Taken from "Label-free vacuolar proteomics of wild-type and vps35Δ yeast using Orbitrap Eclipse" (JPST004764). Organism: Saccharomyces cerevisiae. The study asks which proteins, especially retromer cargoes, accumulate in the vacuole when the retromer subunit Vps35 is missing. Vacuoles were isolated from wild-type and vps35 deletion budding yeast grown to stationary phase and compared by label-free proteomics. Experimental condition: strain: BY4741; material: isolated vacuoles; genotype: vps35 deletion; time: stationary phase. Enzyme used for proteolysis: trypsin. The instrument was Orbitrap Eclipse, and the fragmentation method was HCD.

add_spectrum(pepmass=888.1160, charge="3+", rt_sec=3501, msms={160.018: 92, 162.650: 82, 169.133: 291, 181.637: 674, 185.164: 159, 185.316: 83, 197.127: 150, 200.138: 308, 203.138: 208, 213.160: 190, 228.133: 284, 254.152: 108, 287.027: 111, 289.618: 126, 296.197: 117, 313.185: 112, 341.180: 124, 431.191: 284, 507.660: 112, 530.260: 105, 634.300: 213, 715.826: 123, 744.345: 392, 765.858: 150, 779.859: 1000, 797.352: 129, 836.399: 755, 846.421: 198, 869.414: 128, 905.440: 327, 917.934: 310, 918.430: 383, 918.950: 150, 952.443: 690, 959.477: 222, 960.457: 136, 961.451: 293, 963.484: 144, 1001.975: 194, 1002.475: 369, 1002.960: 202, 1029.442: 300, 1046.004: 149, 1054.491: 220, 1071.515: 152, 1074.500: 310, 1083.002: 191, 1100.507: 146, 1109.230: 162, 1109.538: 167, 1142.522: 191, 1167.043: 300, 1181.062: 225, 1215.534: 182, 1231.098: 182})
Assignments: internal PV-28 at 169.133; internal VI-28 at 185.164; internal PV at 197.127; y2 at 203.138; internal VI at 213.160; internal PVV at 296.197; internal VSGP at 341.180; b11^2 at 634.300; b12^2 at 715.826; b13^2 at 744.345; b14^2 at 779.859; b15^2 at 836.399; b8-17 at 905.440; b16^2 at 917.934; b16^2 M+1 at 918.430; b17-18^2 at 952.443; b17^2 at 961.451; b18-18^2 at 1001.975; b18-17^2 at 1002.475; b19-17^2 at 1046.004; b19^2 at 1054.491; b20-17^2 at 1074.500; b20^2 at 1083.002; b22^2 at 1181.062
Candidate sequences:
  RISLEDHAESEYGAIYSVSGPVVIA, 90%
Modifications: none; Chemical formula: C118H184N30O40; Monoisotopic mass: 2661.3286 Da; Explained intensity: 56%; Bonds covered: 11 of 24; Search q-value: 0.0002; Protein match: V-type proton ATPase catalytic subunit A (VMA1, P17255); Protein's organism: Saccharomyces cerevisiae; Neutral mass: 2661.326 Da; Peptide ends: one end was not made by the enzyme; Order taken from the database: R1-E11, V18-S19, P21-V22, I24-A25